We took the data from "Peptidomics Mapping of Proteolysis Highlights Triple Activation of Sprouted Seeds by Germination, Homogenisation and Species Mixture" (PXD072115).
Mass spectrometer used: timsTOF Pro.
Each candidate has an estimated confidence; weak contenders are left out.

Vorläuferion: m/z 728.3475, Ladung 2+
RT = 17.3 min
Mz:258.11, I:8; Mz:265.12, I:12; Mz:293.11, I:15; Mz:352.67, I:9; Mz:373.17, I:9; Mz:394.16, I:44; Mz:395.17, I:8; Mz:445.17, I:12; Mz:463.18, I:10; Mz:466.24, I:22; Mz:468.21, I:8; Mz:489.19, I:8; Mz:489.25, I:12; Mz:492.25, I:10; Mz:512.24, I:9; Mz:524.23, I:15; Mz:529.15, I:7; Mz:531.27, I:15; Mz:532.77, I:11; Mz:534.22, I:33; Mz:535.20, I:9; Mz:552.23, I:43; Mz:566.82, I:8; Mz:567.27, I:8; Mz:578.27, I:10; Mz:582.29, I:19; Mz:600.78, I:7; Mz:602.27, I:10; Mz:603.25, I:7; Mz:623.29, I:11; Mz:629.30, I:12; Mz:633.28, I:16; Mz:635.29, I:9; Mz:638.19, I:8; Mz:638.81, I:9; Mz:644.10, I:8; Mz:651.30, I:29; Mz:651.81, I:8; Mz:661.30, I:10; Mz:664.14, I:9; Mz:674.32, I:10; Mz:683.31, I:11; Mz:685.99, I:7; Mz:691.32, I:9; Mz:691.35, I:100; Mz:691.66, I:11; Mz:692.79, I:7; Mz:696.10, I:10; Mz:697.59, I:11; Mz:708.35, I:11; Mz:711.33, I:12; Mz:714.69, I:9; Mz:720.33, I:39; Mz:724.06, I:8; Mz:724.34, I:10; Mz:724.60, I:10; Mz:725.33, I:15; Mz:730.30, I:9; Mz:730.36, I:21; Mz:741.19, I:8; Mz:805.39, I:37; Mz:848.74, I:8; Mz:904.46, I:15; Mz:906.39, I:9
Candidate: YETSAVNPQQRY 0.99
Modifications: none | Chemical formula: C63H94N18O22 | Monoisotopic mass: 1454.6790 Da | Mass error: +1.0 ppm | Bonds covered: 6 of 11 | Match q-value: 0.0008 | From protein: P24 oleosin-like (LOC101492171, A0A1S2XSP2) | Location: 28-39 | Organism: Cicer arietinum | Measured neutral mass: 1454.680 Da
Ions assigned: 466.24 is y3, 691.35 is y5, 805.39 is y6, 904.46 is y7, 582.29 is y10 2+, 293.11 is b2, 394.16 is b3, 552.23 is b5, 651.30 is b6, 674.32 is y5-NH3, 463.18 is b4-H2O, 534.22 is b5-H2O, 633.28 is b6-H2O, 629.30 is b11-NH3 2+, 265.12 is a2, 524.23 is a5